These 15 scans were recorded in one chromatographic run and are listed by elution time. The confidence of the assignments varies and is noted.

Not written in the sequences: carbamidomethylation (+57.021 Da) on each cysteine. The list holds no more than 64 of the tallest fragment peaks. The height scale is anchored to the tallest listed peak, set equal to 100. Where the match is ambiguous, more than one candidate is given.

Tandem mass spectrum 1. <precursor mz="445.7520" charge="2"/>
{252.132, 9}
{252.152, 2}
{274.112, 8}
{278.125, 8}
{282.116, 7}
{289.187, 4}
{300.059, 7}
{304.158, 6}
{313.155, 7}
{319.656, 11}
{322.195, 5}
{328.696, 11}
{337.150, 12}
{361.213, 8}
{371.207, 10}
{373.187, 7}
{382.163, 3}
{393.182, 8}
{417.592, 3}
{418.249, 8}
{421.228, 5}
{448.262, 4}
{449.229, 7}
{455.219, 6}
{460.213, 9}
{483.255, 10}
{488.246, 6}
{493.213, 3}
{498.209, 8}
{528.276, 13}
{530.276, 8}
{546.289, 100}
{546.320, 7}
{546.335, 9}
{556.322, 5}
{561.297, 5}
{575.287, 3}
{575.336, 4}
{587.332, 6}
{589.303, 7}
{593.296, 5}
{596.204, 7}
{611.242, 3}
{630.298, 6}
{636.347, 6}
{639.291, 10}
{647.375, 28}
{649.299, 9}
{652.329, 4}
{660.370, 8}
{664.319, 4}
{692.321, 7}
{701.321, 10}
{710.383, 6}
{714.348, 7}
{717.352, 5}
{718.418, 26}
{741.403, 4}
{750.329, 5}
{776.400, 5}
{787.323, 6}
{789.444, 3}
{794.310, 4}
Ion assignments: 289.187 = y3; 546.320 = y6; 647.375 = y7; 718.418 = y8; 789.444 = y9
ID: TAATSAVAAK
How sure: 0.90
Other possibilities: n/a
Calculated mass: 889.4869 Da | Share of listed intensity explained: 12% | From protein: Ornithine cyclodeaminase (ocd, Q59175) | Precursor neutral mass: 889.489 Da

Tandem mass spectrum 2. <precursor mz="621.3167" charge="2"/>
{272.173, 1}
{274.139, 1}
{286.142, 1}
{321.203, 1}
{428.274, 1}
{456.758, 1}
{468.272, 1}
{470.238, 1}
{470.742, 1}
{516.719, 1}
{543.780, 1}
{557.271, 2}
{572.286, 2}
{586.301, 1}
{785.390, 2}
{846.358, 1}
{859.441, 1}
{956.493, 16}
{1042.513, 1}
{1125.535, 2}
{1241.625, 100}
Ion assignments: 272.173 = y2; 428.274 = y3; 859.441 = y8; 956.493 = y9; 286.142 = b3; 468.272 = y4-17; 785.390 = y7-17; 470.238 = y9-17^2; 1125.535 = y11-17; 1241.625 = precursor; 470.742 = y9-17^2 iso1
ID: VGEPGTSEGRPR
How sure: 0.90
Other possibilities: n/a
Calculated mass: 1240.6160 Da | Share of listed intensity explained: 91% | From protein: nitrate reductase (quinone) (narG, Q577B4) | Precursor neutral mass: 1240.619 Da

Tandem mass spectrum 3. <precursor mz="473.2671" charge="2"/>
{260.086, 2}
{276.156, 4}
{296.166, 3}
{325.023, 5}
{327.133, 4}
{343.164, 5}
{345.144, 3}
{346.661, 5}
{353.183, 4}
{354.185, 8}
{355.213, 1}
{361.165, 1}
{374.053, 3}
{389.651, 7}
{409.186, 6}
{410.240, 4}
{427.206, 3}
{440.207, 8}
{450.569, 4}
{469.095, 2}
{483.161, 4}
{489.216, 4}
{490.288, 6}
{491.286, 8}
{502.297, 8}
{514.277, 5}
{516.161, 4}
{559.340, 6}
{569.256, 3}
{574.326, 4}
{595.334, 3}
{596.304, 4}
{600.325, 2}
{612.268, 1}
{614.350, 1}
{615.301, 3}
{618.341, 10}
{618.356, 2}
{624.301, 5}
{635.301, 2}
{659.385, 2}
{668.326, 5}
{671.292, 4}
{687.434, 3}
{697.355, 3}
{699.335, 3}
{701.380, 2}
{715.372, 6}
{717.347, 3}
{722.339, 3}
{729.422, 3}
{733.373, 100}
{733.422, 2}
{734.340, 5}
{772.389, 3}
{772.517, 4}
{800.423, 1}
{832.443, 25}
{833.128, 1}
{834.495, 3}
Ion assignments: 276.156 = y2; 490.288 = y4; 618.341 = y5; 733.373 = y6; 832.443 = y7; 343.164 = internal VDQ; 345.144 = internal DQT
ID: LVDQTLEK
How sure: 0.99
Other possibilities: n/a
Calculated mass: 944.5179 Da | Share of listed intensity explained: 44% | From protein: Oxidoreductase, short-chain dehydrogenase/reductase family (BruAb1_0734, Q57E26) | Precursor neutral mass: 944.520 Da

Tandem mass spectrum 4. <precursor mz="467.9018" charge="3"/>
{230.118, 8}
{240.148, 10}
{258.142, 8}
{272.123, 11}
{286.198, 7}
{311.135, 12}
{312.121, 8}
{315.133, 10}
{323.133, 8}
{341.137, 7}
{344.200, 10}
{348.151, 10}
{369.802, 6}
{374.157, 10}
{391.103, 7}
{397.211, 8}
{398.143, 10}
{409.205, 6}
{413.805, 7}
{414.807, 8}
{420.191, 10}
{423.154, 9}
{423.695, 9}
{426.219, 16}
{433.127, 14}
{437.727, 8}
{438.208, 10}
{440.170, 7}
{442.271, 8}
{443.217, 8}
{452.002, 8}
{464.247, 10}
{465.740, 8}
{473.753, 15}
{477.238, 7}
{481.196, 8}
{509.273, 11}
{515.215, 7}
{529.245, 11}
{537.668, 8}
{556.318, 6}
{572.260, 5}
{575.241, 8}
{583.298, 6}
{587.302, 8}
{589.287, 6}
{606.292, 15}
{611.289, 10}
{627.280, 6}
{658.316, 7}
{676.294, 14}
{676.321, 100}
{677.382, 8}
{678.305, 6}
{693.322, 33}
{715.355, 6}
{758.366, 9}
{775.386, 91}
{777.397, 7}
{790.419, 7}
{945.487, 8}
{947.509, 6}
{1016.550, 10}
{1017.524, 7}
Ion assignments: 426.219 = y3; 589.287 = y4; 676.321 = y5; 775.386 = y6; 945.487 = y8; 315.133 = b3; 572.260 = y4-17; 658.316 = y5-18; 758.366 = y6-17; 464.247 = y8-18^2; 440.170 = b5-17; 272.123 = internal EAA
ID: GQEAAGIVSYHNR
How sure: 0.99
Other possibilities: n/a
Calculated mass: 1400.6797 Da | Share of listed intensity explained: 37% | From protein: Amidophosphoribosyltransferase (purF, Q57ES1) | Precursor neutral mass: 1400.684 Da

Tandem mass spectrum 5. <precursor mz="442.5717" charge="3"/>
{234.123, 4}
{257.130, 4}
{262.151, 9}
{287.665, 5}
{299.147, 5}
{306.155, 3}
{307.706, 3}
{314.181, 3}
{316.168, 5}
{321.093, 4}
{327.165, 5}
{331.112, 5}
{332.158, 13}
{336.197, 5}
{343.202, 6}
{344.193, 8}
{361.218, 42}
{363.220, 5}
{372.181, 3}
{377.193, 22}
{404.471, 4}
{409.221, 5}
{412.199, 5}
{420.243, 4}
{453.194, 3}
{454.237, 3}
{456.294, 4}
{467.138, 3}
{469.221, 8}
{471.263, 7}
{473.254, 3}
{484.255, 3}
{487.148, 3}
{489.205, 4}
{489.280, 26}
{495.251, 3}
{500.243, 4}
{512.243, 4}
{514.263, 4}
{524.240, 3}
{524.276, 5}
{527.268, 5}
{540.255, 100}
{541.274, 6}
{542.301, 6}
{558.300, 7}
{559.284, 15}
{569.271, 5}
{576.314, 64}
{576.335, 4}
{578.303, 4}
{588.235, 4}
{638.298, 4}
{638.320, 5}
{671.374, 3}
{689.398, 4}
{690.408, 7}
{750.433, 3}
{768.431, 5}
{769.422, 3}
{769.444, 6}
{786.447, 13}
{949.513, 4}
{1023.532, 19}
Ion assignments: 262.151 = y2; 361.218 = y3; 489.280 = y4; 576.314 = y5; 689.398 = y6; 786.447 = y7; 949.513 = y8; 306.155 = b3; 377.193 = b4; 540.255 = b5; 343.202 = y3-18; 344.193 = y3-17; 471.263 = y4-18; 558.300 = y5-18; 559.284 = y5-17; 671.374 = y6-18; 336.197 = y6-18^2; 768.431 = y7-18; 769.422 = y7-17; 524.276 = b10-17^2; 332.158 = internal PAY; 469.221 = internal HPAY; 542.301 = internal PAYPL
ID: AHPAYPLSQVSR
How sure: 0.99
Other possibilities: n/a
Calculated mass: 1324.6888 Da | Share of listed intensity explained: 67% | From protein: Basic proline-rich protein (BruAb1_1043, Q57D92) | Precursor neutral mass: 1324.693 Da

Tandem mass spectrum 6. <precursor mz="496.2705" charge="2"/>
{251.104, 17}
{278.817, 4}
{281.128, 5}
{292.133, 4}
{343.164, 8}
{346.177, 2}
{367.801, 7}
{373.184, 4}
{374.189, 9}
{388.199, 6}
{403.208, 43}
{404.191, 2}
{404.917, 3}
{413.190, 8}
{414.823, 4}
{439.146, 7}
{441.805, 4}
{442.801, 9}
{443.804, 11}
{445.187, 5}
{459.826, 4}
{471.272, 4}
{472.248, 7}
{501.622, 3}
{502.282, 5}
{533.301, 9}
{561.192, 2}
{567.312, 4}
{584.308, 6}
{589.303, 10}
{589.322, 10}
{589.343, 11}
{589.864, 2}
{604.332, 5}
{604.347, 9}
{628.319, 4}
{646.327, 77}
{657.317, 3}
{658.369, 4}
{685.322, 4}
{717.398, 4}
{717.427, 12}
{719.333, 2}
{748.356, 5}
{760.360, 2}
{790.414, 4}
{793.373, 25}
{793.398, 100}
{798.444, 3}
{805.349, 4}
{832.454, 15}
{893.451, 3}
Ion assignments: 346.177 = y4; 403.208 = y5; 502.282 = y6; 589.303 = y7; 646.327 = y8; 793.398 = y9; 589.343 = b6; 628.319 = y8-18; 388.199 = y9-18^2; 472.248 = b5-18; 292.133 = internal FGS
ID: VVFGSVGGGGR
How sure: 0.99
Other possibilities: n/a
Calculated mass: 990.5247 Da | Share of listed intensity explained: 51% | From protein: Histidine--tRNA ligase (hisS, Q579Q8) | Precursor neutral mass: 990.526 Da

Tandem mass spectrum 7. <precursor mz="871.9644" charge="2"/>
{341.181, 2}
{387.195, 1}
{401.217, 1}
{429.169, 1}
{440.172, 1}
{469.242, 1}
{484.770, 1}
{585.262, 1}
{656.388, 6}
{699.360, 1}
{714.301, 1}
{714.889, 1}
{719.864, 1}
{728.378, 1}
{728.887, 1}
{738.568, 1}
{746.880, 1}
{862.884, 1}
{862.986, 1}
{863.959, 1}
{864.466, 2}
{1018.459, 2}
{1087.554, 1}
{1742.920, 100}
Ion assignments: 401.217 = y3; 656.388 = y5; 1087.554 = b11; 1742.920 = precursor
ID: VGGATYQVPVDVRPER
How sure: 0.60
Other possibilities: n/a
Precursor neutral mass: 1741.914 Da

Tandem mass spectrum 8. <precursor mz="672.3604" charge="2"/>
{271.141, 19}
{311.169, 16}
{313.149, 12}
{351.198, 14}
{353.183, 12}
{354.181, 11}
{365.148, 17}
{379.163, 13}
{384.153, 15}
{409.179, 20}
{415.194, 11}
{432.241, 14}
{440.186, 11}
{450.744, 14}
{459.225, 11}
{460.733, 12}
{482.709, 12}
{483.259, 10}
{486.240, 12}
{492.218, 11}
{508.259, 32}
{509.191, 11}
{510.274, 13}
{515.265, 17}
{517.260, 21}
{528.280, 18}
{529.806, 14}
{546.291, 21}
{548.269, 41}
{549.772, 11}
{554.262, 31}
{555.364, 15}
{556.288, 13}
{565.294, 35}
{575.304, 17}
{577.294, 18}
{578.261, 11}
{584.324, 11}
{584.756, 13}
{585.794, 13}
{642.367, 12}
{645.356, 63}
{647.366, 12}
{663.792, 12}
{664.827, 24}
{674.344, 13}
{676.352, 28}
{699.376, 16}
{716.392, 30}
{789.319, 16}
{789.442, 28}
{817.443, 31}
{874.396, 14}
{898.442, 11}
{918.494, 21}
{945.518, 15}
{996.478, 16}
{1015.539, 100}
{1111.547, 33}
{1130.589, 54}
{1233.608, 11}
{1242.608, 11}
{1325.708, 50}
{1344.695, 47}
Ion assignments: 546.291 = y4; 645.356 = y5; 716.392 = y6; 817.443 = y7; 918.494 = y8; 1015.539 = y9; 565.294 = y10^2; 699.376 = b7; 415.194 = y3-18; 528.280 = y4-18; 450.744 = y8-18^2; 556.288 = y10-18^2; 311.169 = b3-18; 313.149 = internal TNP
ID: ITNPTTAVLEER
How sure: 0.99
Other possibilities: n/a
Calculated mass: 1342.7092 Da | Share of listed intensity explained: 31% | From protein: O-succinylhomoserine sulfhydrylase (BruAb1_0807, Q57DV9) | Precursor neutral mass: 1342.706 Da

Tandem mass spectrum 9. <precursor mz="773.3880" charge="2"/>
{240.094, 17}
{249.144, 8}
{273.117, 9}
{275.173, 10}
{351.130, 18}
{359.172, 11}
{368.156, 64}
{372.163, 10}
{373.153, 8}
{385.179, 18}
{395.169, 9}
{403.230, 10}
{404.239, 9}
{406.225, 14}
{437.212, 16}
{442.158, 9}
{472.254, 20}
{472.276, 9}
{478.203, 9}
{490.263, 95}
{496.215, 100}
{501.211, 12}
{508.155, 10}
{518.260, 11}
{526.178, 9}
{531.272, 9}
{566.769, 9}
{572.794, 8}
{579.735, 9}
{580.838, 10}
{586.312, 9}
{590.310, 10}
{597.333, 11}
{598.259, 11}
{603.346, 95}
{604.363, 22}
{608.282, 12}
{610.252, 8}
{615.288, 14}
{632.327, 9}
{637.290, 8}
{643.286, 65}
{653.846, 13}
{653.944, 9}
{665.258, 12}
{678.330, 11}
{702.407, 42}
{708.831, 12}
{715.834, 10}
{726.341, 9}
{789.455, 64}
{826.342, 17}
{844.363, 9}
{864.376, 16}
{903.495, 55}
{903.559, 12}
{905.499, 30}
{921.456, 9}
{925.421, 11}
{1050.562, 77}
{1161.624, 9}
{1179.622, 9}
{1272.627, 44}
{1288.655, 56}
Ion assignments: 275.173 = y3; 403.230 = y4; 490.263 = y5; 603.346 = y6; 702.407 = y7; 789.455 = y8; 903.495 = y9; 1050.562 = y10; 653.846 = y12^2; 240.094 = b2; 368.156 = b3; 496.215 = b4; 643.286 = b5; 844.363 = b7; 472.254 = y5-18; 586.312 = y6-17; 1288.655 = y12-18; 351.130 = b3-17; 478.203 = b4-18; 826.342 = b7-18; 925.421 = b8-18; 615.288 = a5
ID: [Gln->pyro-Glu]-QQQQFNSVISQGAK
How sure: 0.99
Other possibilities: n/a
Calculated mass: 1544.7583 Da | Share of listed intensity explained: 63% | From protein: Hypothetical sugar ABC transporter periplasmic sugar-binding protein (BruAb2_0915, Q576Y3) | Precursor neutral mass: 1544.761 Da

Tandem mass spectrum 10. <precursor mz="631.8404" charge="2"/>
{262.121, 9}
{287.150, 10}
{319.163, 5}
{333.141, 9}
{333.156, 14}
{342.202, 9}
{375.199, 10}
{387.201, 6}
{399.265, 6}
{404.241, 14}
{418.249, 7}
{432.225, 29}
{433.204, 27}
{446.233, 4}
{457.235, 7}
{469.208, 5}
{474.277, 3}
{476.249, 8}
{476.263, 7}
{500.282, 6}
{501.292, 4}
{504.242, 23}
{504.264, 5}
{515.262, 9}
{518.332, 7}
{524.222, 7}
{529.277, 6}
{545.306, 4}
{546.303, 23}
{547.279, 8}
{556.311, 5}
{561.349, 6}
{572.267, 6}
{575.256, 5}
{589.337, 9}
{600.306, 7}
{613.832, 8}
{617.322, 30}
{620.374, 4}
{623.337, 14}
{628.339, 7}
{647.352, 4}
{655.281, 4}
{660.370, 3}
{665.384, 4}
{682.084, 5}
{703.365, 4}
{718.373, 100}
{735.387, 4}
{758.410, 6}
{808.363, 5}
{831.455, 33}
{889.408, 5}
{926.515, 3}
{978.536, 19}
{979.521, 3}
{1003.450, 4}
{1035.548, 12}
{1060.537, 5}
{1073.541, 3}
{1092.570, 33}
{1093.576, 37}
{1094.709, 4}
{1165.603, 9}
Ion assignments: 319.163 = y3; 433.204 = y4; 504.242 = y5; 617.322 = y6; 718.373 = y7; 831.455 = y8; 978.536 = y9; 1035.548 = y10; 1092.570 = y11; 432.225 = b5; 545.306 = b6; 600.306 = y6-17; 628.339 = b7-18; 926.515 = b10-18; 262.121 = internal GGF; 333.156 = internal AGGF; 1093.576 = y11 iso1
ID: VAGGFLTIANDGK
How sure: 0.99
Other possibilities: n/a
Calculated mass: 1261.6667 Da | Share of listed intensity explained: 56% | From protein: YncI copper-binding domain-containing protein (BruAb1_0054, Q57FW2) | Precursor neutral mass: 1261.666 Da

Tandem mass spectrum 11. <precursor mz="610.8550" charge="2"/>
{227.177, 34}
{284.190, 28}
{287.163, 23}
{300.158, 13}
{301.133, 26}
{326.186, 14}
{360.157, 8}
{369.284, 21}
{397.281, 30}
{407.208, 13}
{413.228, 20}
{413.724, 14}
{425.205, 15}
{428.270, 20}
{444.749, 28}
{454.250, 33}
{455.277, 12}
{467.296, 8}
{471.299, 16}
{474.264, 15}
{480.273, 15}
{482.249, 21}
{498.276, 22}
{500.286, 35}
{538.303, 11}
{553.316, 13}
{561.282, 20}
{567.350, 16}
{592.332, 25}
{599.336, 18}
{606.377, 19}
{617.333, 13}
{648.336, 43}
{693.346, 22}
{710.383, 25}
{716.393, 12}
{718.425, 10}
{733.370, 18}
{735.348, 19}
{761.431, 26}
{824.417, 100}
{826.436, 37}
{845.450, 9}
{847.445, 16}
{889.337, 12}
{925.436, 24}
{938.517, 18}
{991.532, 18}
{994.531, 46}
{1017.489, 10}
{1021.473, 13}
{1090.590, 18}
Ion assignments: 538.303 = y4; 710.383 = y6; 824.417 = y7; 994.531 = y9; 227.177 = b2; 397.281 = b4; 407.208 = y3-18; 693.346 = y6-17; 1090.590 = y10-17; 369.284 = a4
ID: LIGINTAIYSR
How sure: 0.90
Other possibilities: n/a
Calculated mass: 1219.6925 Da | Share of listed intensity explained: 29% | From protein: Serine protease (BruAb1_1212, Q57CT4) | Precursor neutral mass: 1219.695 Da

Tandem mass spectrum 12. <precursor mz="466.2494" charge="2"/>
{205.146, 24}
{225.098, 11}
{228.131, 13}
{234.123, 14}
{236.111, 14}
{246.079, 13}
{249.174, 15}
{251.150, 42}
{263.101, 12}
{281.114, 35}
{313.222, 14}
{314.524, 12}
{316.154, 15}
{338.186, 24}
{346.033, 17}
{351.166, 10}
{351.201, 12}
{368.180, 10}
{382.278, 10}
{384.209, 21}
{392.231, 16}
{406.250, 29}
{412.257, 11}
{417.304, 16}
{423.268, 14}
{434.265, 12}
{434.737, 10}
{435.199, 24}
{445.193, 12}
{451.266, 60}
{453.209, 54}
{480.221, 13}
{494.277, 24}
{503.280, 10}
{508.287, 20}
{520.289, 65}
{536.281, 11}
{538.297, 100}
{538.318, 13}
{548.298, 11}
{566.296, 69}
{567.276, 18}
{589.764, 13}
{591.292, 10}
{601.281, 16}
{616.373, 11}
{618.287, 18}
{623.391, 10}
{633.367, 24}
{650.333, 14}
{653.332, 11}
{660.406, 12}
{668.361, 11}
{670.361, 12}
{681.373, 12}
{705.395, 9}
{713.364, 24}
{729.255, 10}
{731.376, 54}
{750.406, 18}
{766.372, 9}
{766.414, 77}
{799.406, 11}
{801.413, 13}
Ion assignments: 281.114 = y2; 618.287 = y5; 731.376 = y6; 451.266 = b4; 538.297 = b5; 766.414 = b7; 263.101 = y2-18; 713.364 = y6-18; 520.289 = b5-18; 633.367 = b6-18; 453.209 = internal HSID
ID: SIIHSIDF
How sure: 0.99
Other possibilities: n/a
Calculated mass: 930.4811 Da | Share of listed intensity explained: 39% | From protein: LldD, L-lactate dehydrogenase (lldD, Q579D8) | Precursor neutral mass: 930.484 Da

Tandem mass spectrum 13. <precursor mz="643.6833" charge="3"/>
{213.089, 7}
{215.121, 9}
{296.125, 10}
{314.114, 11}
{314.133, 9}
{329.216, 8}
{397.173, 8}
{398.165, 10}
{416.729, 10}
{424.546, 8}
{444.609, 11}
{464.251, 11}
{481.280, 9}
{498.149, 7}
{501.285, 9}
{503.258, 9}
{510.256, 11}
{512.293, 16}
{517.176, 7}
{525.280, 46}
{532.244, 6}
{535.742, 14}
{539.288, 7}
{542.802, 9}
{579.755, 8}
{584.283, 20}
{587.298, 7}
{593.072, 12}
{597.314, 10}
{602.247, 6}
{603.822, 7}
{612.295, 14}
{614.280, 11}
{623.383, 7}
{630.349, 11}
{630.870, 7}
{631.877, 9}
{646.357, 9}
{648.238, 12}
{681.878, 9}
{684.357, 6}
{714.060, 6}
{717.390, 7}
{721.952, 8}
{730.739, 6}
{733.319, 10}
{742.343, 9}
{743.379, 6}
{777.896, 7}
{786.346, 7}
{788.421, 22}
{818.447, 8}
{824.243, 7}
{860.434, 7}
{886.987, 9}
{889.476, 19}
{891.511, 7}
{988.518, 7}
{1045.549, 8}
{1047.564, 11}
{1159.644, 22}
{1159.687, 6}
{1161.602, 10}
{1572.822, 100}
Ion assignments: 416.729 = y7^2; 889.476 = y8; 1045.549 = y10; 630.349 = y12^2; 1572.822 = y15; 886.987 = y17^2; 777.896 = y15-18^2; 296.125 = internal PDT-18; 314.133 = internal PDT
ID: GVSLPDTTLGVGALTEKDR
How sure: 0.90
Other possibilities: n/a
Calculated mass: 1928.0215 Da | Share of listed intensity explained: 25% | From protein: Pyruvate kinase (pyk, Q57BD3) | Precursor neutral mass: 1928.028 Da

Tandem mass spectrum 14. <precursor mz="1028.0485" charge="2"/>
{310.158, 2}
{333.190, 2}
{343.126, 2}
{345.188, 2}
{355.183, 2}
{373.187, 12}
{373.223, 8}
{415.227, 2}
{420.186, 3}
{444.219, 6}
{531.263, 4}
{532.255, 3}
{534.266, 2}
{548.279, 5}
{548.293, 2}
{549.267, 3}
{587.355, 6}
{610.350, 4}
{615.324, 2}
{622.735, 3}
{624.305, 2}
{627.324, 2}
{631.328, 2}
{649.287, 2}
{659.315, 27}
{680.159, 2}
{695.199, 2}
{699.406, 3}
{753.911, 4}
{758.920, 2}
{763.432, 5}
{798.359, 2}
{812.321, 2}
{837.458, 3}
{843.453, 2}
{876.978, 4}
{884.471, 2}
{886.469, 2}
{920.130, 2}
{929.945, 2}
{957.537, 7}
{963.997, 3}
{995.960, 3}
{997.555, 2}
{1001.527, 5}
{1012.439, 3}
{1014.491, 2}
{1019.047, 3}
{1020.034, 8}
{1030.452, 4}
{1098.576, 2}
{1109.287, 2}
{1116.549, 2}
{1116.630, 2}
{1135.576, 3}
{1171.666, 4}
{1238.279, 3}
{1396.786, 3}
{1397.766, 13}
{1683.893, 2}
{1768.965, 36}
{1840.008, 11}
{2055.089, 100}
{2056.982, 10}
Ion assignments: 373.223 = y3; 587.355 = y5; 957.537 = y9; 1171.666 = y11; 1396.786 = y14; 1768.965 = y17; 1840.008 = y18; 531.263 = b5; 659.315 = b6; 1098.576 = b11; 753.911 = y15-18^2; 631.328 = a6; 1019.047 = precursor-18^2; 2055.089 = precursor; 373.187 = internal PFQ
ID: SQAPFQPGATLGEALLTPTR
How sure: 0.90
Other possibilities: n/a
Calculated mass: 2054.0797 Da | Share of listed intensity explained: 61% | From protein: Phosphoribosylformylglycinamidine cyclo-ligase (purM, Q57E30) | Precursor neutral mass: 2054.082 Da

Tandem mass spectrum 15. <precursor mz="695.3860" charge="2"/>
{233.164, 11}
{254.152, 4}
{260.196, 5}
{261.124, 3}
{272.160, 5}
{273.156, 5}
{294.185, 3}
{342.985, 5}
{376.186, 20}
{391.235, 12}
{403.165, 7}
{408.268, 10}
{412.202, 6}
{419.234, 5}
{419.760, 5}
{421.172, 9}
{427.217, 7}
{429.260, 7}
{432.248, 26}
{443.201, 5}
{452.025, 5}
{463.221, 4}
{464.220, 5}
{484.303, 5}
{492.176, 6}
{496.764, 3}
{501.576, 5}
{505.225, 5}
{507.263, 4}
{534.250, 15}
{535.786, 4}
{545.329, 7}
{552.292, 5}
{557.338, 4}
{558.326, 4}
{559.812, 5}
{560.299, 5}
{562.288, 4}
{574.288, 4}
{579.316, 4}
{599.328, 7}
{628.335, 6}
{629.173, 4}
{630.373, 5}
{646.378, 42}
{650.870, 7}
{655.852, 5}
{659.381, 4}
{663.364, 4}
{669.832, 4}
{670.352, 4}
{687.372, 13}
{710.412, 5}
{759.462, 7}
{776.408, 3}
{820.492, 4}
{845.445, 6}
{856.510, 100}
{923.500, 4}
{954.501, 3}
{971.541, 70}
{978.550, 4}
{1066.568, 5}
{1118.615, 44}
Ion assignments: 260.196 = y2; 432.248 = y4; 545.329 = y5; 646.378 = y6; 759.462 = y7; 856.510 = y8; 971.541 = y9; 1118.615 = y10; 559.812 = y10^2; 272.160 = b3; 419.234 = b4; 534.250 = b5; 845.445 = b8; 419.760 = y8-18^2; 954.501 = y9-17; 650.870 = y12-18^2; 254.152 = b3-18; 391.235 = a4; 376.186 = internal LFD; 427.217 = internal DPIT; 463.221 = internal SLFD
ID: ASLFDPITIGDLK
How sure: 0.99
Other possibilities: n/a
Calculated mass: 1388.7551 Da | Share of listed intensity explained: 64% | From protein: Oxidoreductase, FMN-binding (BruAb2_0331, Q579C2) | Precursor neutral mass: 1388.757 Da

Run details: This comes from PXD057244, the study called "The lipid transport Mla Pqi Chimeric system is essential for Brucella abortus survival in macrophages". The sample material stems from Brucella abortus. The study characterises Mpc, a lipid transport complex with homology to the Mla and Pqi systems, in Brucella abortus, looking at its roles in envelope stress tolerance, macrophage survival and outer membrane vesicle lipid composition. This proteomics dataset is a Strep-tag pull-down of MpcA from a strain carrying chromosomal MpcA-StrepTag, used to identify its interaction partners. The sample: material: cell lysate; extract: Strep-tag affinity pull-down of MpcA (MagStrep XT beads). Proteins were subjected to digestion with trypsin. Instrument | timsTOF Pro.